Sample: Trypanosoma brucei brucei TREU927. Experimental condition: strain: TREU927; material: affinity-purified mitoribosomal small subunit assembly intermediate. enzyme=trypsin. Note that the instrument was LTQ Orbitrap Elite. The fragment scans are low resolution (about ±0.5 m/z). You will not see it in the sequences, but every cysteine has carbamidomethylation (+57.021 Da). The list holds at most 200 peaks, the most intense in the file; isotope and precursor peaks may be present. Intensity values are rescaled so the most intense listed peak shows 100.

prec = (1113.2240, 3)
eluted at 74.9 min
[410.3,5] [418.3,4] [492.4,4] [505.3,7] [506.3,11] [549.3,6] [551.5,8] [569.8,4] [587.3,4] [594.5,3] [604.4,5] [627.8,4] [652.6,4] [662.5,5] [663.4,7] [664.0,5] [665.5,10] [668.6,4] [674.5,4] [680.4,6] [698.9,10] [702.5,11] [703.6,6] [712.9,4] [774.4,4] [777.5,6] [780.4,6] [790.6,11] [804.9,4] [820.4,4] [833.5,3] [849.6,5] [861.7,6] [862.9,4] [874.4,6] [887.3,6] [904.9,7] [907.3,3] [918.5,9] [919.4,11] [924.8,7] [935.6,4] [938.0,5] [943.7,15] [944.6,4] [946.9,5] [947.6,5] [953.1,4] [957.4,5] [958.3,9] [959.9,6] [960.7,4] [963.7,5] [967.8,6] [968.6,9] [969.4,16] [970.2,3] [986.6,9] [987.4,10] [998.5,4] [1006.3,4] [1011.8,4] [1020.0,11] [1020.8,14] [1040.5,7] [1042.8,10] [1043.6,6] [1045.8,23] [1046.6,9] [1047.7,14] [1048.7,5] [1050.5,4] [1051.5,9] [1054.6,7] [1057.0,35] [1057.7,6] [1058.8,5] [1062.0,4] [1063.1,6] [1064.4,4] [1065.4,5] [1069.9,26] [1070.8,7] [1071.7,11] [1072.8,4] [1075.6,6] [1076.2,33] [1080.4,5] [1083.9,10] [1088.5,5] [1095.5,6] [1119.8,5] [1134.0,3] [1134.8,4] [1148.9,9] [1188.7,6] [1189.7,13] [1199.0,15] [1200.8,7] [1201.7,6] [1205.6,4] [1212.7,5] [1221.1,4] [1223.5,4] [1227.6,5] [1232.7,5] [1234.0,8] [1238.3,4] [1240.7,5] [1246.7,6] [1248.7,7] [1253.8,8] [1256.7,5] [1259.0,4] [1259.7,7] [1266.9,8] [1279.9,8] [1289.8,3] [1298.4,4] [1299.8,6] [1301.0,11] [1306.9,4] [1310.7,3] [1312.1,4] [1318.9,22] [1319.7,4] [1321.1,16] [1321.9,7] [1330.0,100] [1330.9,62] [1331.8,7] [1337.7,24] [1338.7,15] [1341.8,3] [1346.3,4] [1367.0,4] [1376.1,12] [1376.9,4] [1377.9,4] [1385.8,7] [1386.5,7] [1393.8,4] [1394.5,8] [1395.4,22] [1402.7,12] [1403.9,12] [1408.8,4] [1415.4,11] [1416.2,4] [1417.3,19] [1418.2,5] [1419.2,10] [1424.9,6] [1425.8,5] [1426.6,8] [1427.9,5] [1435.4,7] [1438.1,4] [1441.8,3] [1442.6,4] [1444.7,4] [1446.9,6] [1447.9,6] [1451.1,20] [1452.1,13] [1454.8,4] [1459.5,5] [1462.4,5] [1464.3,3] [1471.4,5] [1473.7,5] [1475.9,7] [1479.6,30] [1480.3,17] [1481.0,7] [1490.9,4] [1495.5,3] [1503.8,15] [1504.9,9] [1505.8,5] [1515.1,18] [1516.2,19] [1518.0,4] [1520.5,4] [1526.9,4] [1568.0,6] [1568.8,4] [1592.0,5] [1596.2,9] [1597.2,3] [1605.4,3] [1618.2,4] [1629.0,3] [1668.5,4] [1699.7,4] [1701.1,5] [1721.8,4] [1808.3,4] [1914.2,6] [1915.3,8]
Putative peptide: IGPIGLEPHQFNVPAELGFVEQYDNLQYK with a sodium ion in place of a proton (+21.982 Da); the site is not settled
Est. probability: 90%
Taxon: Trypanosoma brucei
Peak annotations: 665.5 = y5; 680.4 = b7; 780.4 = y6; 918.5 = b17^2; 943.7 = y7; 944.6 = y7 M+1; 968.6 = y16^2; 986.6 = y25^3; 1020.0 = b19^2; 1042.8 = b10; 1043.6 = b10 M+1; 1069.9 = b20^2 or y28-H2O^3; 1071.7 = y8; 1072.8 = y8 M+1; 1148.9 = y19^2; 1189.7 = b11; 1200.8 = y9; 1201.7 = y9 M+1; 1279.9 = b23^2; 1299.8 = y10; 1330.0 = y22^2; 1394.5 = b25^2 or y23^2; 1402.7 = b13; 1403.9 = b13 M+1; 1451.1 = y24^2 or b26^2; 1479.6 = y25^2; 1503.8 = y12; 1504.9 = y12 M+1; 1515.1 = b27^2; 1596.2 = b28^2